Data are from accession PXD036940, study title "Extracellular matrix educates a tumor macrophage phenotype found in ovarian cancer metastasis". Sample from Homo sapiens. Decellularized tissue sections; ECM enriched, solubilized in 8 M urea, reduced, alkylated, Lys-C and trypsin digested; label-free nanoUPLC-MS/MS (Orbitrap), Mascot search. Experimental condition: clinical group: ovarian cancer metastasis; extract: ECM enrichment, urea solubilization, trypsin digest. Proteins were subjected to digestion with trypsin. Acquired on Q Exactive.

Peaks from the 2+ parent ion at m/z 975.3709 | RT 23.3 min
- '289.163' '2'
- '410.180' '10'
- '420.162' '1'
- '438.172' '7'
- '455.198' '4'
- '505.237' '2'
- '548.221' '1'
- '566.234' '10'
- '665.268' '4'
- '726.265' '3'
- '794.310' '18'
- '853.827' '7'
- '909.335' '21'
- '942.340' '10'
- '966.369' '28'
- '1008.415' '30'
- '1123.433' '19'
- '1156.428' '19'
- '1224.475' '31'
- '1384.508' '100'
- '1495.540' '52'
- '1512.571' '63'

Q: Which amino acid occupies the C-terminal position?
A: Arginine, written R.

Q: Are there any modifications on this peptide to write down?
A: Yes. Mods: carbamidomethylation on C7 and carbamidomethylation on C13.

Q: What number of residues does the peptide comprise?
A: 17 residues in total.

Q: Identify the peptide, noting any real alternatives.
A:
#1 AGDGHQC[+57.0215]TDVDEC[+57.0215]SENR, probability 99%

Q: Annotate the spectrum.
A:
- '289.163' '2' y(2)
- '410.180' '10' a(5)
- '420.162' '1' b(5)-H2O
- '438.172' '7' b(5)
- '455.198' '4' ?
- '505.237' '2' y(4)
- '548.221' '1' b(6)-H2O
- '566.234' '10' b(6)
- '665.268' '4' y(5)
- '726.265' '3' b(7)
- '794.310' '18' y(6)
- '853.827' '7' y(14)^2
- '909.335' '21' y(7)
- '942.340' '10' b(9)
- '966.369' '28' parent-H2O^2
- '1008.415' '30' y(8)
- '1123.433' '19' y(9)
- '1156.428' '19' b(11)
- '1224.475' '31' y(10)
- '1384.508' '100' y(11)
- '1495.540' '52' y(12)-NH3
- '1512.571' '63' y(12)

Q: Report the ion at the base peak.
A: The ion y(11) gives the peak at m/z 1384.508; it corresponds to the last 11 residues (CTDVDECSENR), charge 1+.

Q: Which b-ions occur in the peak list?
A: b5, b6, b7, b9 and b11.